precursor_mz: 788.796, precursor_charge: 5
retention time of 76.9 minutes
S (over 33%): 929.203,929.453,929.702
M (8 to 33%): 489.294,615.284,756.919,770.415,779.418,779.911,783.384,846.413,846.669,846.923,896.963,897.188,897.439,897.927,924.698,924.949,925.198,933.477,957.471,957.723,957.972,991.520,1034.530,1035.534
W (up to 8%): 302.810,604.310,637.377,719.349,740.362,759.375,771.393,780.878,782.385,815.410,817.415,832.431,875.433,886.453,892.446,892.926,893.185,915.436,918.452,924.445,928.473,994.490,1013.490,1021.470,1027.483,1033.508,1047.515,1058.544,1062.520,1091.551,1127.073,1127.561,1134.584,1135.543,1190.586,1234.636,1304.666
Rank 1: LLESDSRPQNLFSAEHGQEQLKELQETLDDWRK
Confidence in the match: 0.90
Mods: none
Calculated monoisotopic mass: 3938.9399 Da
Bonds covered: 10 of 32
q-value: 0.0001
Precursor neutral mass: 3938.944 Da
Order not shown by the fragments: L1-A14, G17-L24, W31-K33
Assigned peaks: 489.294 y(3)+ +WRK | 604.310 y(4)+ +D | 719.349 y(5)+ +D | 832.431 y(6)+ +L | 933.477 y(7)+ +T | 1062.520 y(8)+ +E | 1190.586 y(9)+ +Q | 1058.544 y(17)++ | 1127.073 y(18)++ +H | 779.911 b(14)++ | 815.410 y(6)-NH3+ | 957.471 y(15)-NH3++ | 771.393 b(14)-NH3++ | 957.972 y(15)-NH3++ isotope

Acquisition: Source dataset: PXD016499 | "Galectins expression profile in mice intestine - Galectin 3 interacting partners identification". The sample was sourced from Mus musculus. Experimental condition: strain: C57BL/6; material: jejunum enterocytes. Proteins were cut into peptides with trypsin. Fragment ions were generated by HCD.